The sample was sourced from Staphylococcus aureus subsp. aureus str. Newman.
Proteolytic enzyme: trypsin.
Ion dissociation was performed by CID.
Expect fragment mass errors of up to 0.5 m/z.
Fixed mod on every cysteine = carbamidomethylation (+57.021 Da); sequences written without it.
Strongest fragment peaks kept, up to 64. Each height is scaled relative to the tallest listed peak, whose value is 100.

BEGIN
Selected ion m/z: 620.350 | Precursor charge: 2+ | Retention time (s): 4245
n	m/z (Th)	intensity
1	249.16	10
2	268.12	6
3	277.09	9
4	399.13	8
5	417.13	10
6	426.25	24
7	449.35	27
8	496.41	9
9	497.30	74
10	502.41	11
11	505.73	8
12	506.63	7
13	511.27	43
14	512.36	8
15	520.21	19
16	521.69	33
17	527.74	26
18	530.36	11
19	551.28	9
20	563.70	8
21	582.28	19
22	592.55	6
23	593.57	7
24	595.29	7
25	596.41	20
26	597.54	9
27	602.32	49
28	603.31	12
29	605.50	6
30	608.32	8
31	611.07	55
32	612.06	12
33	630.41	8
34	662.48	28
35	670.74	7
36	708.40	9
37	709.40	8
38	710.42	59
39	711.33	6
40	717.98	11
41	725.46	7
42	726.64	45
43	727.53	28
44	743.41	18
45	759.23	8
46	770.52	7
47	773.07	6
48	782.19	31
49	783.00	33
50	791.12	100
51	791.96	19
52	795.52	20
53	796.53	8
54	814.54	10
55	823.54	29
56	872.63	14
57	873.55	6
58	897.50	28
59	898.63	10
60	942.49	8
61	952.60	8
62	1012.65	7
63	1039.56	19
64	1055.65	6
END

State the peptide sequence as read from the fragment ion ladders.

Since the precursor at m/z 620.350 has charge 2+, its neutral mass is 1238.685 Da.

y series, read from the C-terminus, beginning at water plus a proton (19.018):
y ion 426.25: +407.23 = a gap of unknown composition
y ion 497.30: +71.05 = A
y ion 596.41: +99.11 = V
y ion 710.42: +114.01 = N
y ion 823.54: +113.12 = L/I
y ion 952.60: +129.06 = E
y ion 1039.56: +86.96 = S
Final y -> MH+: 200.13 = a gap consistent with A + E, or L/I + S, or T + V

b ions: N-terminus first, starting mass one proton (1.007):
b ion 417.13: +416.12 = a gap of unknown composition
b ion 530.36: +113.23 = L/I
b ion 743.41: +213.05 = a gap consistent with G + R, or N + V
b ion 814.54: +71.13 = A
b ion 942.49: +127.95 = K/Q
b ion 1055.65: +113.16 = L/I
Last b ion to MH+ minus water: 166.03 = a gap of unknown composition

Reading, N- to C-terminus: {200.13}SELNVA(K/Q)L{166.03} (unresolved stretches are given as masses). Leu and Ile weigh the same, so both are written L.

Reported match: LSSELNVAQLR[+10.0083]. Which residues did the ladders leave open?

LS weighs 200.116, for the gap of 200.13.
R[+10.0083] weighs 166.109, for the gap of 166.03.
The whole peptide comes to 1238.686 Da, against 1238.685 measured.

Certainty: 99%
Peak assignments: y3 (426.25), y4 (497.30), y5 (596.41), y6 (710.42), y7 (823.54), y8 (952.60), y9 (1039.56), y9^2 (520.21), b4 (417.13), b5 (530.36), b7 (743.41), b8 (814.54), b9 (942.49), b10 (1055.65), b4-18 (399.13), b7-18 (725.46), precursor-18^2 (611.07), y5 M+1 (597.54), y6 M+1 (711.33)